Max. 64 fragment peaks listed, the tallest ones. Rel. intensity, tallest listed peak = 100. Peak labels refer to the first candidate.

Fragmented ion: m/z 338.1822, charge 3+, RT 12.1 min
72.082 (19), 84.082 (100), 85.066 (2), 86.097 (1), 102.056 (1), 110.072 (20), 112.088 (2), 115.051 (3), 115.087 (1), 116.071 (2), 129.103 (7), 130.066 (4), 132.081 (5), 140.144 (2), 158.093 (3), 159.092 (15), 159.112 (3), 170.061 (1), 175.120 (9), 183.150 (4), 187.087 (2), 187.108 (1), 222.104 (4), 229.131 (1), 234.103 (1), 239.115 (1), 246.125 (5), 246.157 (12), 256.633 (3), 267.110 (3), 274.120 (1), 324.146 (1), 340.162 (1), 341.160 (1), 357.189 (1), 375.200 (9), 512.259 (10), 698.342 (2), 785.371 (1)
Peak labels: 84.082 = imm K-17 | 110.072 = imm H | 72.082 = imm V | 159.092 = imm W | 246.157 = y2 | 512.259 = y4 | 375.200 = y3 | 175.120 = y1 | 158.093 = y1-17 | 256.633 = y4^2+ | 112.088 = imm R-17 | 698.342 = y5 | 357.189 = y3-18 | 785.371 = y6 | 229.131 = y2-17 | 341.160 = y5-17^2+ | 102.056 = imm E
Proposed sequence: KVSWHEAR
Probability: 99%
Calculated monoisotopic mass: 1011.5250 Da; Bonds covered: 6 of 7; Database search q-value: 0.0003

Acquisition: Proteolysis: trypsin. The spectra were recorded with HCD fragmentation.